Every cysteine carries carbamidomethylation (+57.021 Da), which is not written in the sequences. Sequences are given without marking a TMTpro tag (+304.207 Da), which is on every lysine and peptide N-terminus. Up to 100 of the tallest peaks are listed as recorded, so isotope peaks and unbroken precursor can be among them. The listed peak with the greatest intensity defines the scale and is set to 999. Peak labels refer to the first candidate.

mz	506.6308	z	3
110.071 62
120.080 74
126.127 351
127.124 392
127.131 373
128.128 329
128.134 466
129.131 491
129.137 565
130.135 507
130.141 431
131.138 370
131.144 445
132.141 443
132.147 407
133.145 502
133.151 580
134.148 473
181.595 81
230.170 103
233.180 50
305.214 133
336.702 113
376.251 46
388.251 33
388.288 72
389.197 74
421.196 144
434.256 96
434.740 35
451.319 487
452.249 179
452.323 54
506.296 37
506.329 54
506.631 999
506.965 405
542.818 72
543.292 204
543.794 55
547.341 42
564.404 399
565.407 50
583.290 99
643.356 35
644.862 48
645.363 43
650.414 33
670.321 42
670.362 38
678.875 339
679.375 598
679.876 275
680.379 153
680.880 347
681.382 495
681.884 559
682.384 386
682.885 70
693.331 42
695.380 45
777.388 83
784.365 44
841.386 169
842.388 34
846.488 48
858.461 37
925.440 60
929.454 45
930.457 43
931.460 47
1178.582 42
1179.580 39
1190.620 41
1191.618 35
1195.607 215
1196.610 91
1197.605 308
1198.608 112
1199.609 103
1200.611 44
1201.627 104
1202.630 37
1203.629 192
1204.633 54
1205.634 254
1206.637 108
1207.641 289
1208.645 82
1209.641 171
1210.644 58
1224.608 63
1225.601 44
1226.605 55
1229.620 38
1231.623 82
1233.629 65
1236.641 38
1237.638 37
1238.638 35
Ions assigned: y1 +K = 451.319, y2 +L = 564.404, b1 +M[+15.9949] = 452.249, b2 +M = 583.290, b3 +S = 670.321, b4 +N = 784.365, b5 +G = 841.386, b5-CH4SO = 777.388, parent³⁺ = 506.631, tag ion = 305.214, reporter ion = 126.127, reporter ion = 127.124, reporter ion = 127.131, reporter ion = 128.128, reporter ion = 128.134, reporter ion = 129.131, reporter ion = 129.137, reporter ion = 130.135, reporter ion = 130.141, reporter ion = 131.138, reporter ion = 131.144, reporter ion = 132.141, reporter ion = 132.147, reporter ion = 133.145, reporter ion = 133.151, reporter ion = 134.148, y1 isotope = 452.323, parent³⁺ isotope = 506.965, y2 isotope = 565.407, b5 isotope = 842.388
Proposed sequence: M[+15.9949]MSNGILK (probable)
Formula: C53[13C]14H118N12[15N]4O18S2
Precursor mass error: +6.8 ppm
Bonds covered: 7 of 7
Precursor neutral mass: 1516.871 Da
Residues whose order the peaks leave open: none

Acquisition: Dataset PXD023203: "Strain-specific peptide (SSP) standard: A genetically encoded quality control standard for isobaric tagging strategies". The biological material was derived from Mus musculus. Sample details: material: liver; mixed channels: liver from 8 mouse strains (129S1/SvImJ, A/J, C57BL/6J, CAST/EiJ, NOD/ShiLtJ, NZO/HlLtJ, PWK/PhJ, WSB/EiJ). Digestion of the proteins employed trypsin. The instrument was Orbitrap Eclipse, and the fragmentation method was HCD.